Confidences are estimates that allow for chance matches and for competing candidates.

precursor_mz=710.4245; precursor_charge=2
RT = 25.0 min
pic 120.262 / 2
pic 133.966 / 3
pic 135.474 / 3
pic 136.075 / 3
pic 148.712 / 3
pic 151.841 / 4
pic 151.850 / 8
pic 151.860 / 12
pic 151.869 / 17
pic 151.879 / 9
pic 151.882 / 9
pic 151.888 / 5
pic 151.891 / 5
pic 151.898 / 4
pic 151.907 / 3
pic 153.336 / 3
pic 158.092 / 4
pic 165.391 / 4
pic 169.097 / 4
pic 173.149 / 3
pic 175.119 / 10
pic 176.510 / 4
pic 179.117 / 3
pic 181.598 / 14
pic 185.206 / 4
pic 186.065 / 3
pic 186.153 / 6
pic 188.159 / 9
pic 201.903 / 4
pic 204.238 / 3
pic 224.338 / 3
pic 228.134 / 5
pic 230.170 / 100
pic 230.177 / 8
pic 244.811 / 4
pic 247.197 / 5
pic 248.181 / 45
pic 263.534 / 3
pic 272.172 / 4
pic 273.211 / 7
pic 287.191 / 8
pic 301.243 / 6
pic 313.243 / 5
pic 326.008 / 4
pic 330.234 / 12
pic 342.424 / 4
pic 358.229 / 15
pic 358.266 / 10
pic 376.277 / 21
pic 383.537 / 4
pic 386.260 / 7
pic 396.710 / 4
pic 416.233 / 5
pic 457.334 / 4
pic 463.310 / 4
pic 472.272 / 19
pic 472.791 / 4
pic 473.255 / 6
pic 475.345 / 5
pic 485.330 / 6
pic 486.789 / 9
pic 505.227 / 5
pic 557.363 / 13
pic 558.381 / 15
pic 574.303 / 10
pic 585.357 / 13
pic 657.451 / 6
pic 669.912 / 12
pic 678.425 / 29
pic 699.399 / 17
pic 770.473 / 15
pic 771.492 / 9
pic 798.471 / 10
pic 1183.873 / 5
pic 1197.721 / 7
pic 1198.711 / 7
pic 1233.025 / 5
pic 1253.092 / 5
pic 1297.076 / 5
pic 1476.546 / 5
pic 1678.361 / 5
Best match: [+229.1629]-QNINVM[+15.9949]VK[+229.1629]
Certainty: 0.99
Close rivals: none in contention
Molecular formula: C56[13C]8H112N14[15N]2O17S
Precursor mass error: +1.6 ppm
Intensity explained: 44%
Protein: Vacuolar protein sorting 13 homolog C (Vps13c, A0A8I5ZMR7)
Observed mass: 1418.834 Da
Order not fixed by the main ion series: none
Fragment ions: cleaved tag 230.170, parent-CH4SO++ 678.425, y1+ 376.277, b2+ 472.272, b4+ 699.399, b1+ 358.229, a5+ 770.473, y3-CH4SO+ 558.381, a3+ 557.363, b3+ 585.357, a1+ 330.234, b5+ 798.471, y1-H2O+ 358.266, y5-CH4SO+ 771.492, y4-CH4SO+ 657.451, y2+ 475.345, y2-H2O+ 457.334

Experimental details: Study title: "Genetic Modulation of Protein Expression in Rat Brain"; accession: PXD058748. The sample was taken from Rattus norvegicus. The sample: material: whole brain. Digestion protease: trypsin. Acquired on Orbitrap Fusion with HCD.